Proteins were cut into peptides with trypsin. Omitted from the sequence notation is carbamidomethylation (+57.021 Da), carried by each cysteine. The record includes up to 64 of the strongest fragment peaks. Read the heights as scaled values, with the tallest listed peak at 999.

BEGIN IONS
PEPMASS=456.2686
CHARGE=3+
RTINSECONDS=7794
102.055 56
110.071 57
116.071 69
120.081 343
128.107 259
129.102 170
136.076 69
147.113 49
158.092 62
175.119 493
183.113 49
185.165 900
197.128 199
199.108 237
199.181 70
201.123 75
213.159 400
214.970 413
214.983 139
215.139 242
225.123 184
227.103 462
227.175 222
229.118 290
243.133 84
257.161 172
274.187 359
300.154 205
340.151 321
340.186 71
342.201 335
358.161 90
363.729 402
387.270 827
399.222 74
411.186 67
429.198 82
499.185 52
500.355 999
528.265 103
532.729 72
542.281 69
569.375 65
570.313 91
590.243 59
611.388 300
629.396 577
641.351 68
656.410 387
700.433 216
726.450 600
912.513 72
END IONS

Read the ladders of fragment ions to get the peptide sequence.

The precursor at m/z 456.2686 with charge 3+ has a neutral mass of 1365.784 Da.

y ladder from the C-terminus, baseline water + proton = 19.018:
y1 175.119: +156.101 = R
y2 274.187: +99.068 = V
y3 387.270: +113.083 = L/I
y4 500.355: +113.085 = L/I
y5 629.396: +129.041 = E
y6 726.450: +97.054 = P
y? 912.513: +186.063 = a gap that may be W, or A + D, or E + G (this step gives no order)
Step from the last y ion to MH+: 454.28 = a gap, left open

We read the b series from the N-terminus, starting from a proton (1.007):
b2 213.159: +212.152 = a gap that may be L/I + V (this step gives no order)
b3 342.201: +129.042 = E
b5 570.313: +228.112 = a gap that may be D + L/I, or E + V, or M + P (this step gives no order)
b6 641.351: +71.038 = A

From b 342.201, y 912.513 and the neutral mass: 113.08 = L/I
From b 570.313, y 912.513 and the neutral mass: 115.03 = D

That gives [gap 212.152]ELDAPELLVR; these steps do not settle the rest. I and L are not distinguished.

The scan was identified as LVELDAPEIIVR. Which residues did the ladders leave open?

212.152 = LV (calculated 212.152)
The peptide's calculated mass is 1365.787 Da.

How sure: very strong, 99%
Labelled peaks: 102.055 -> E immonium, 158.092 -> y1-NH3, 175.119 -> y1, 185.165 -> a2, 199.108 -> PE-CO internal, 199.181 -> II-CO internal, 201.123 -> VE-CO internal, 213.159 -> b2, 215.139 -> EL-CO internal, 225.123 -> EL-H2O internal, 227.103 -> PE internal, 227.175 -> II internal, 229.118 -> VE internal, 243.133 -> EL internal, 257.161 -> y2-NH3, 274.187 -> y2, 300.154 -> LDA internal, 340.151 -> ELD-H2O internal, 340.186 -> PEI internal, 342.201 -> b3, 358.161 -> ELD internal, 363.729 -> y6^2, 387.270 -> y3, 429.198 -> ELDA internal, 500.355 -> y4, 570.313 -> b5, 611.388 -> y5-H2O, 629.396 -> y5, 641.351 -> b6, 726.450 -> y6, 912.513 -> y8